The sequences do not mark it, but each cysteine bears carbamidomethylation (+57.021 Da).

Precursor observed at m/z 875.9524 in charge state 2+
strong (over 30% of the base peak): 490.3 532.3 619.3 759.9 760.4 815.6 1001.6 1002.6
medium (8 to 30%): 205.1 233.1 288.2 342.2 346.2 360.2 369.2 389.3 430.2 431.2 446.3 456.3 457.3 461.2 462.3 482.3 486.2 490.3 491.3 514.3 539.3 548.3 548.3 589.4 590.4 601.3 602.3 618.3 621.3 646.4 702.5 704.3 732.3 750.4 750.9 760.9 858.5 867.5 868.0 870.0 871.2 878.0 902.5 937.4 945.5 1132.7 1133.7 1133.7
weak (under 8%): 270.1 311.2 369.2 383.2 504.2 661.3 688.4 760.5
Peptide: TMLDASMGEILVTLEK
Posterior probability: 99%
Mods: none
Explained intensity: 59%
Protein: Putative aldehyde dehydrogenase-like protein YHR039C (MSC7, P38694)
Order not fixed by the main ion series: T1-M2, G8-E9, L14-K16
Peak labels: a2 205.1; b2 233.1; b3 346.2; y3 389.3; b4 461.2; y4 490.3; y4 isotope 491.3; a5 504.2; b5-H2O 514.3; b5 532.3; y5 589.4; b6-H2O 601.3; b6 619.3; y6 702.5; b7-H2O 732.3; b7 750.4; y14^2+ 759.9; y7 815.6; y9 1001.6; y9 isotope 1002.6; y10 1132.7; y10 isotope 1133.7

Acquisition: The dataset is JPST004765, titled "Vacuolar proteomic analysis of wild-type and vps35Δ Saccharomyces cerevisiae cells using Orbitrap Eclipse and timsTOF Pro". Sample organism: Saccharomyces cerevisiae. Label-free proteomics of vacuoles isolated from wild-type and vps35Δ (retromer-deficient) Saccharomyces cerevisiae BY4741 cells harvested at stationary phase. The aim is to identify retromer cargoes that accumulate on vacuoles when retromer fails and that promote vacuolar membrane curvature linked to lipid droplet degradation. Conditions of this sample: strain: BY4741; material: isolated vacuoles; genotype: vps35 deletion; time: stationary phase. Digestion was done with trypsin. Fragment masses are of low resolution, good to about 0.5 m/z.